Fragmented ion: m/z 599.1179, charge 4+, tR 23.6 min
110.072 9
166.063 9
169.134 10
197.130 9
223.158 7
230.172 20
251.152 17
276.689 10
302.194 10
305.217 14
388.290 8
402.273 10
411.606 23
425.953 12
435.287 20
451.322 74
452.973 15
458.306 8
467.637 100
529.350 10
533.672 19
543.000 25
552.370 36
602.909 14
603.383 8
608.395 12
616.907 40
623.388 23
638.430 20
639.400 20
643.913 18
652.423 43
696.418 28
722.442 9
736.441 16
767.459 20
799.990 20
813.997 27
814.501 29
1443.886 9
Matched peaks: 276.689 = y2^2+, 305.217 = tag ion, 411.606 = b5^3+, 435.287 = b6^3+, 451.322 = y1, 467.637 = b7^3+, 543.000 = b9^3+, 552.370 = y2, 608.395 = b5-17^2+, 616.907 = b5^2+, 639.400 = y3, 643.913 = b6-17^2+, 652.423 = b6^2+, 696.418 = y4, 767.459 = y5, 813.997 = b9^2+, 814.501 = b9^2+ M+1
Top hit: (+304.21)-K(+304.21)RPLEAPPEAGSTK(+304.21) [99%]
PTMs: a TMTpro tag on the N-terminus, a TMTpro tag on K1 and a TMTpro tag on K14
Formula: C88[13C]21H184N22[15N]6O30
Share of listed intensity explained: 65%
Bond coverage: 8 of 13
Protein match: RNA-binding protein Nova-1 (Nova1, Q9JKN6)
Protein positions: 27-40
Protein's organism: Mus musculus
Precursor neutral mass: 2392.442 Da
Stretches of unproven order: K1-E5, P8-E9

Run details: Sample from Mus musculus. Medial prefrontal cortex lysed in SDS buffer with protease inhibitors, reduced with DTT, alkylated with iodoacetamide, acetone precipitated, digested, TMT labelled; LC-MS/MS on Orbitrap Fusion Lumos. The sample: material: medial prefrontal cortex. Proteolysis was carried out with trypsin. Spectra were acquired on Orbitrap Fusion Lumos.